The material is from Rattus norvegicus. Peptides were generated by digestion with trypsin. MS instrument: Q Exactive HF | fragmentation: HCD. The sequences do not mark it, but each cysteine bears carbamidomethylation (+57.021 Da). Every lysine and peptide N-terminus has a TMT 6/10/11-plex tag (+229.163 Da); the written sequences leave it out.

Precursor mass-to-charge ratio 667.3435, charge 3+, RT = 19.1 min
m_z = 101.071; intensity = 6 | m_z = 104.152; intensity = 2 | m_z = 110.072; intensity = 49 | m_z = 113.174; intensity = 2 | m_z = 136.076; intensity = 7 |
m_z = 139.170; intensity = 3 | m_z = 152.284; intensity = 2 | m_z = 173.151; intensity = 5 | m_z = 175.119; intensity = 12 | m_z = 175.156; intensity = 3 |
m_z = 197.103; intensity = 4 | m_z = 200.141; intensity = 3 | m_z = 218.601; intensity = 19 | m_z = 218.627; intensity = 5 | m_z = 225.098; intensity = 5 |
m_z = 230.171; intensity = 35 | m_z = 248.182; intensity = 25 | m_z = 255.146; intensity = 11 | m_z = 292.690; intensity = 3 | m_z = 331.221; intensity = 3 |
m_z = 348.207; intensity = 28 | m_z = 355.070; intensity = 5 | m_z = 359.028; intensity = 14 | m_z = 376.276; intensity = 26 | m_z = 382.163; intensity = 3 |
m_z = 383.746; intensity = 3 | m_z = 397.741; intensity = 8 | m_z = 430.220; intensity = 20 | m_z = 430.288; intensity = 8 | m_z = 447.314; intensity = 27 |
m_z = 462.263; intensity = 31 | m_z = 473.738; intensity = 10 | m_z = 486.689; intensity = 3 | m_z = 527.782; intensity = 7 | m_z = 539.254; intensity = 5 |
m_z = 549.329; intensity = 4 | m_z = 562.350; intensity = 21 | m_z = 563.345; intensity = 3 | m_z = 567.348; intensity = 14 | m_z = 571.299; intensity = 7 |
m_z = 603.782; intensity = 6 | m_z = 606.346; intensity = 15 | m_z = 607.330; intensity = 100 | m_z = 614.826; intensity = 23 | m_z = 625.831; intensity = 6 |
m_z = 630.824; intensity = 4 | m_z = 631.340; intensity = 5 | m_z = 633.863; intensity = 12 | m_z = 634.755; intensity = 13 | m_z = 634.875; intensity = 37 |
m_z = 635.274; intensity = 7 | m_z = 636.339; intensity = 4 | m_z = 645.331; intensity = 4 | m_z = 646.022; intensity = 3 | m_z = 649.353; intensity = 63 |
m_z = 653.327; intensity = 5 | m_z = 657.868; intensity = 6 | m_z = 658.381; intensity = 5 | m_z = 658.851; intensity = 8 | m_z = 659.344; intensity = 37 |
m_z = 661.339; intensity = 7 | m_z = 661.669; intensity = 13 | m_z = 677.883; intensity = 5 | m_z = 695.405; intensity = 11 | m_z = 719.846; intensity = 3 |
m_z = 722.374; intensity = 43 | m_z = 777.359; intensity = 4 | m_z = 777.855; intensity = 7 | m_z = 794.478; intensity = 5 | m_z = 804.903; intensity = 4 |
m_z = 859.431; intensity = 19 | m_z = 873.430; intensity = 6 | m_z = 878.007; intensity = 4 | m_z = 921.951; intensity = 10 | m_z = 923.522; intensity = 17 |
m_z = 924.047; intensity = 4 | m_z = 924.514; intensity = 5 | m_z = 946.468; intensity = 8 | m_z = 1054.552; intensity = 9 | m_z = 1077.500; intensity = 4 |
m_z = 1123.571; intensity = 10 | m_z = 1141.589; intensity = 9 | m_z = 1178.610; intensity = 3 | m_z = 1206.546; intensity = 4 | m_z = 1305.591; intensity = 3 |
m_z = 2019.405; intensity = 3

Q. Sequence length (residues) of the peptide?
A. Length: 13 residues.

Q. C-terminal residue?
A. Residue: lysine (K).

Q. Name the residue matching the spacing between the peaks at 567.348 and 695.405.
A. Measured gap 128.057 versus residue mass 128.059: a match to glutamine (Q).

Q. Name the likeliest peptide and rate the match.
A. {"SLHQVEMSHCDAK": "confident, 99%"}

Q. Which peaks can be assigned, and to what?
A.
- 101.071: Q immonium
- 110.072: H immonium
- 197.103: int SH-CO
- 225.098: int SH
- 230.171: intact tag
- 348.207: b4 2+
- 376.276: y1
- 397.741: b5 2+
- 430.220: y5 2+
- 430.288: b2
- 447.314: y2
- 462.263: b6 2+
- 473.738: y6 2+
- 527.782: b7 2+
- 539.254: y7 2+
- 549.329: b3-H2O
- 567.348: b3
- 571.299: b8 2+
- 603.782: y8 2+
- 630.824: b9-H2O 2+
- 661.339: prec-H2O 3+
- 661.669: prec-NH3 3+
- 695.405: b4
- 719.846: b10 2+
- 722.374: y4
- 777.359: b11 2+
- 794.478: b5
- 859.431: y5
- 923.522: b6
- 946.468: y6
- 1054.552: b7
- 1077.500: y7
- 1123.571: b8-H2O
- 1141.589: b8
- 1206.546: y8

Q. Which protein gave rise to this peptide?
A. Nischarin (Nisch, Q4G017), residues 219 to 231.